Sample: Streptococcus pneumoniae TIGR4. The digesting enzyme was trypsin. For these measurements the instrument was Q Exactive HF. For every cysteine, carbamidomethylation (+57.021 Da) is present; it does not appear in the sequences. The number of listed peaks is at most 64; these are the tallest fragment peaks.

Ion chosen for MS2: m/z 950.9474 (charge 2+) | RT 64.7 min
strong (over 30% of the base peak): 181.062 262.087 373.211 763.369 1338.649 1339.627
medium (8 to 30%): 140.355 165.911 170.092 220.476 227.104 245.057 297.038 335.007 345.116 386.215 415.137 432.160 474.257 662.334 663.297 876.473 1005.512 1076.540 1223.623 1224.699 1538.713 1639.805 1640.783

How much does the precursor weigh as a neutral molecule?
The expression (m/z − 1.00728) × 2 evaluates to 1899.880 Da.

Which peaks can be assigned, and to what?
227.104  internal PE
245.057  b2-NH3
262.087  b2
345.116  b3-H2O
373.211  y3
432.160  b4-H2O
474.257  y4
662.334  y6
763.369  y7
876.473  y8
1005.512  y9
1076.540  y10
1223.623  y11
1338.649  y12
1639.805  y15

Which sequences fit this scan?
NM[Oxidation]TSLDFAEITTSTPEK [99%]